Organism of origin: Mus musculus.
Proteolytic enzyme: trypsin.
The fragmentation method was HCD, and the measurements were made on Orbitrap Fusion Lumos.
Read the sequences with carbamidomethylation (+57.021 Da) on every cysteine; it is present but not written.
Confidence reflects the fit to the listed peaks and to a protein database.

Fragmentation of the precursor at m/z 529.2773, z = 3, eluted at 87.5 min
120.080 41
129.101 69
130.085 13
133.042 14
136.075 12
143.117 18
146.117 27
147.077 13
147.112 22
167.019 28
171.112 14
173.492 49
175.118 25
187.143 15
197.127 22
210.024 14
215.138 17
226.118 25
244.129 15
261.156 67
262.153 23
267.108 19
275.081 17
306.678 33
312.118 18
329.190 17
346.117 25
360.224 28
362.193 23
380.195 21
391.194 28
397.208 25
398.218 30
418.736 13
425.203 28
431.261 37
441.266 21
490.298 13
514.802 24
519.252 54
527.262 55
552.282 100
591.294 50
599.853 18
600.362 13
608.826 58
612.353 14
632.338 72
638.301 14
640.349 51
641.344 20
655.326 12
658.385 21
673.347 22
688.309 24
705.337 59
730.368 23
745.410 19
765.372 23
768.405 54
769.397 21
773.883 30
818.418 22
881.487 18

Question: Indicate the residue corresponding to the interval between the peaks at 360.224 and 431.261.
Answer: The difference is 71.037, which corresponds to alanine (A), residue mass 71.037.

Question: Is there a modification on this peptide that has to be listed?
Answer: Nope.

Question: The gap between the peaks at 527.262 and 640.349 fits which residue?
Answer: A residue mass of 113.084, that of leucine or isoleucine (L/I), matches the observed gap of 113.087.

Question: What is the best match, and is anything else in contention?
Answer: FLHEIQLNCAVNK
Confidence in the match: firm, 99%

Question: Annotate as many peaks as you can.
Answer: 120.080 (imm(F)) | 129.101 (y_1-H2O) | 130.085 (y_1-NH3) | 133.042 (imm(C(cam))) | 147.112 (y_1) | 244.129 (y_2-NH3) | 346.117 (internal-NCA) | 360.224 (y_3) | 380.195 (internal-LHE) | 398.218 (b_3) | 431.261 (y_4) | 527.262 (b_4) | 591.294 (y_5) | 612.353 (a_5) | 640.349 (b_5) | 688.309 (y_6-NH3) | 705.337 (y_6) | 768.405 (b_6) | 818.418 (y_7) | 881.487 (b_7)